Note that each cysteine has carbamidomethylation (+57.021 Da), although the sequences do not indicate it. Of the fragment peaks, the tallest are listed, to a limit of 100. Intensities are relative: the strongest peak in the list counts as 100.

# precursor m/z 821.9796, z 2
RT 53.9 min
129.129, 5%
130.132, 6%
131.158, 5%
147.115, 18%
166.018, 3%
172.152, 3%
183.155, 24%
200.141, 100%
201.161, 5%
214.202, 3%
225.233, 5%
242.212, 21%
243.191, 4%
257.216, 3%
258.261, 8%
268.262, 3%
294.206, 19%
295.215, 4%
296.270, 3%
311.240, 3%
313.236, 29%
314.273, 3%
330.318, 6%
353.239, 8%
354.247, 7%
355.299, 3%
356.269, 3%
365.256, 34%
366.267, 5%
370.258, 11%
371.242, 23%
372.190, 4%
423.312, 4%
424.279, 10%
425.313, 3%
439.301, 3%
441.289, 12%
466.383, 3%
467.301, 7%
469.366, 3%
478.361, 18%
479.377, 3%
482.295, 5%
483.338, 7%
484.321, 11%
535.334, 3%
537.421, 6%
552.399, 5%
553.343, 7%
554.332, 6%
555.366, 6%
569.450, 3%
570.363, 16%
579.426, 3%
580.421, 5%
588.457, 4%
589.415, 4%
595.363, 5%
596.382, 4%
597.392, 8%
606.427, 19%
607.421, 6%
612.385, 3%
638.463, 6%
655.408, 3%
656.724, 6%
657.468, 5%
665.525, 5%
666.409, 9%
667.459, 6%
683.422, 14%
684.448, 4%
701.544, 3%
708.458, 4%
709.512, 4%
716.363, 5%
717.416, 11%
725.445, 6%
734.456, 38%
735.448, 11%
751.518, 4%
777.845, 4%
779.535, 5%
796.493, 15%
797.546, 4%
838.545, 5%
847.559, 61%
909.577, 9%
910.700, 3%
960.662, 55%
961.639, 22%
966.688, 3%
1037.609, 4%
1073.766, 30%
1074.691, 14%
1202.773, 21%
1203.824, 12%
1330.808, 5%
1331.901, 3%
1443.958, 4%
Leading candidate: AQLQELLLQQIAFK
Probability: 60%
Also possible: none of these [40%]
Precursor neutral mass: 1641.945 Da
Fragment ions:
m/z 147.115: y(1)
m/z 1037.609: b(9)

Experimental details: Experimental condition: run type: standard. Fragmentation type: HCD. No biological sample was used; the peptides were synthesised.